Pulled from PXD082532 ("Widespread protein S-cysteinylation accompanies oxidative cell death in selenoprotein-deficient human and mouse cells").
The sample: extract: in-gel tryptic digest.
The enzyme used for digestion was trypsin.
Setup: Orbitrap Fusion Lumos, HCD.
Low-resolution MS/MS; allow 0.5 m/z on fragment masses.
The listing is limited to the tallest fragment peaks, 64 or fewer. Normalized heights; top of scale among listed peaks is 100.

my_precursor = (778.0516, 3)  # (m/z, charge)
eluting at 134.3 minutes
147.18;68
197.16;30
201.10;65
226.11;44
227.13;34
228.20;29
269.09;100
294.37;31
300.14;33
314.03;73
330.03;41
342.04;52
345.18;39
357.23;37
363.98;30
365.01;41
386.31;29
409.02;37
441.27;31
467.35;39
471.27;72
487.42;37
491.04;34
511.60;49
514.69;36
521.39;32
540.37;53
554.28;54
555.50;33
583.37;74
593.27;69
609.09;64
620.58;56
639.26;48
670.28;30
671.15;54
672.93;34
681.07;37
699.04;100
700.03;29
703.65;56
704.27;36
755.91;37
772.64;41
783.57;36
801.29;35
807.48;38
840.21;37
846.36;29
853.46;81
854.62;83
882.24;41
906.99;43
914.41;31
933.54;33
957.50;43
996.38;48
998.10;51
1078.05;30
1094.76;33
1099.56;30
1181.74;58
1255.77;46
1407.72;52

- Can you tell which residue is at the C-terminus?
  K, lysine.

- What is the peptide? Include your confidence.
  * C[+125.0477]IEC[+125.0477]VQPQSLQFIIDAFK (99%)

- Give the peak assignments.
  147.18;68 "y1"
197.16;30 "?"
201.10;65 "a1"
226.11;44 "?"
227.13;34 "?"
228.20;29 "?"
269.09;100 "?"
294.37;31 "y2"
300.14;33 "?"
314.03;73 "a2"
330.03;41 "?"
342.04;52 "b2"
345.18;39 "?"
357.23;37 "?"
363.98;30 "?"
365.01;41 "y3"
386.31;29 "?"
409.02;37 "?"
441.27;31 "?"
467.35;39 "?"
471.27;72 "b3"
487.42;37 "?"
491.04;34 "?"
511.60;49 "?"
514.69;36 "?"
521.39;32 "?"
540.37;53 "?"
554.28;54 "?"
555.50;33 "?"
583.37;74 "?"
593.27;69 "y5"
609.09;64 "?"
620.58;56 "?"
639.26;48 "?"
670.28;30 "?"
671.15;54 "?"
672.93;34 "?"
681.07;37 "?"
699.04;100 "b4"
700.03;29 "b4 isotope"
703.65;56 "?"
704.27;36 "y12++"
755.91;37 "?"
772.64;41 "?"
783.57;36 "?"
801.29;35 "?"
807.48;38 "?"
840.21;37 "?"
846.36;29 "?"
853.46;81 "y7"
854.62;83 "?"
882.24;41 "?"
906.99;43 "?"
914.41;31 "?"
933.54;33 "?"
957.50;43 "?"
996.38;48 "y16++"
998.10;51 "?"
1078.05;30 "?"
1094.76;33 "y9"
1099.56;30 "?"
1181.74;58 "y10"
1255.77;46 "?"
1407.72;52 "?"

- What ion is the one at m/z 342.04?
  The ion b2 gives the peak at m/z 342.04; it corresponds to the first 2 residues (CI), charge 1+.

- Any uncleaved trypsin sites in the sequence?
  It has none.